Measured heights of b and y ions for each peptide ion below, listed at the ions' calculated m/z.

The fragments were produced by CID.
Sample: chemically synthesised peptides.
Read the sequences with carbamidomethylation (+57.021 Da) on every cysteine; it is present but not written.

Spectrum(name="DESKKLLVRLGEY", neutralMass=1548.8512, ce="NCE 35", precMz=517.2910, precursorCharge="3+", peaks=[(182.081, 22.99, "y1"), (245.077, 15.09, "b2"), (311.124, 2.32, "y2"), (319.169, 0.82, "y5^2"), (332.109, 2.84, "b3"), (351.195, 4.77, "b6^2"), (368.145, 2.43, "y3"), (368.703, 2.43, "y6^2"), (407.737, 6.87, "b7^2"), (425.245, 5.77, "y7^2"), (457.271, 30.59, "b8^2"), (460.204, 7.31, "b4"), (481.229, 8.75, "y4"), (535.322, 10.14, "b9^2"), (545.835, 5.42, "y9^2"), (588.299, 9.81, "b5"), (591.864, 11.03, "b10^2"), (609.882, 5.76, "y10^2"), (620.375, 21.20, "b11^2"), (637.330, 22.85, "y5"), (653.398, 53.76, "y11^2"), (684.896, 100.00, "b12^2"), (701.383, 5.20, "b6"), (717.919, 1.47, "y12^2"), (736.399, 45.58, "y6"), (814.467, 2.05, "b7"), (849.483, 15.20, "y7"), (913.535, 0.60, "b8"), (962.567, 4.43, "y8"), (1069.636, 0.10, "b9"), (1090.662, 1.65, "y9"), (1239.742, 0.05, "b11")])

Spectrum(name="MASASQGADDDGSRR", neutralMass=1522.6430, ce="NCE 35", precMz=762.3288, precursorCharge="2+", peaks=[(290.117, 3.19, "b3"), (331.220, 4.07, "y2"), (361.154, 2.61, "b4"), (418.252, 0.64, "y3"), (446.199, 2.02, "y8^2"), (448.186, 2.95, "b5"), (474.710, 1.30, "y9^2"), (475.274, 100.00, "y4"), (576.245, 10.86, "b6"), (582.255, 7.89, "y11^2"), (590.300, 65.48, "y5"), (617.774, 9.30, "y12^2"), (633.266, 3.52, "b7"), (675.273, 1.23, "b14^2"), (704.303, 7.04, "b8"), (705.327, 57.67, "y6"), (819.330, 29.20, "b9"), (820.354, 10.10, "y7"), (891.391, 5.36, "y8"), (934.357, 42.68, "b10"), (948.413, 8.22, "y9"), (1049.384, 43.85, "b11"), (1076.472, 2.54, "y10"), (1106.406, 0.54, "b12"), (1349.539, 14.45, "b14")])

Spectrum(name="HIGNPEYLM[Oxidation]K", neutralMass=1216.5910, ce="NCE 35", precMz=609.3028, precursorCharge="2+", peaks=[(251.150, 39.33, "b2"), (260.137, 0.21, "b5^2"), (294.148, 6.02, "y2"), (308.172, 2.00, "b3"), (324.659, 0.66, "b6^2"), (350.173, 0.17, "y5^2"), (398.699, 0.45, "y6^2"), (406.190, 2.93, "b7^2"), (407.232, 4.56, "y3"), (422.215, 14.89, "b4"), (455.721, 0.45, "y7^2"), (462.732, 3.49, "b8^2"), (484.231, 0.09, "y8^2"), (519.267, 0.45, "b5"), (536.250, 2.14, "b9^2"), (540.773, 4.02, "y9^2"), (570.296, 13.22, "y4"), (648.310, 13.28, "b6"), (699.338, 1.04, "y5"), (796.391, 25.66, "y6"), (811.373, 10.68, "b7"), (910.434, 6.42, "y7"), (924.457, 13.67, "b8"), (967.455, 100.00, "y8"), (1071.493, 7.38, "b9"), (1080.539, 15.61, "y9")])

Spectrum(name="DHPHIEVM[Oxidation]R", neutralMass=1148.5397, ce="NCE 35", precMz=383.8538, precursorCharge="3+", peaks=[(175.119, 1.60, "y1"), (211.115, 0.56, "y3^2"), (244.106, 3.80, "b4^2"), (253.093, 53.17, "b2"), (300.648, 9.08, "b5^2"), (322.154, 3.66, "y2"), (332.178, 27.64, "y5^2"), (350.146, 0.38, "b3"), (365.169, 14.71, "b6^2"), (400.708, 8.29, "y6^2"), (414.704, 1.12, "b7^2"), (421.223, 21.78, "y3"), (449.234, 100.00, "y7^2"), (487.205, 29.35, "b4"), (488.221, 8.71, "b8^2"), (517.764, 0.42, "y8^2"), (550.265, 25.76, "y4"), (600.289, 1.76, "b5"), (663.349, 9.07, "y5"), (729.331, 0.60, "b6"), (800.408, 0.30, "y6"), (828.400, 0.17, "b7")])

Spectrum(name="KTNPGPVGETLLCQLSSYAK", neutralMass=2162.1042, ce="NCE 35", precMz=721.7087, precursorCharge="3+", peaks=[(218.150, 4.20, "y2"), (230.150, 0.53, "b2"), (249.637, 0.15, "b5^2"), (278.142, 0.13, "y5^2"), (298.164, 0.34, "b6^2"), (344.193, 6.13, "b3"), (381.213, 18.64, "y3"), (398.714, 1.55, "y7^2"), (440.730, 2.64, "b9^2"), (441.246, 1.83, "b4"), (468.245, 64.40, "y4"), (478.729, 25.00, "y8^2"), (491.254, 5.41, "b10^2"), (498.267, 5.11, "b5"), (535.271, 13.81, "y9^2"), (547.796, 19.76, "b11^2"), (555.277, 69.92, "y5"), (591.813, 9.33, "y10^2"), (595.320, 36.30, "b6"), (604.338, 44.34, "b12^2"), (642.337, 8.45, "y11^2"), (668.361, 29.57, "y6"), (684.353, 36.16, "b13^2"), (694.388, 12.12, "b7"), (706.858, 4.33, "y12^2"), (735.369, 3.45, "y13^2"), (748.382, 32.30, "b14^2"), (751.410, 5.14, "b8"), (784.903, 2.72, "y14^2"), (796.420, 61.96, "y7"), (804.924, 89.70, "b15^2"), (833.429, 7.91, "y15^2"), (848.440, 90.67, "b16^2"), (861.940, 3.38, "y16^2"), (880.452, 8.31, "b9"), (891.956, 34.23, "b17^2"), (910.467, 30.96, "y17^2"), (956.451, 95.90, "y8"), (967.488, 8.01, "y18^2"), (973.488, 38.43, "b18^2"), (981.500, 12.04, "b10"), (1009.007, 100.00, "b19^2"), (1018.012, 2.69, "y19^2"), (1069.535, 37.13, "y9"), (1094.584, 16.17, "b11"), (1182.619, 5.22, "y10"), (1207.668, 10.20, "b12"), (1283.666, 1.00, "y11"), (1367.699, 1.59, "b13"), (1412.709, 0.11, "y12"), (1469.730, 0.61, "y13"), (1495.757, 0.06, "b14"), (1568.799, 0.58, "y14"), (1665.852, 0.09, "y15"), (1695.873, 0.05, "b16"), (1819.926, 0.10, "y17")])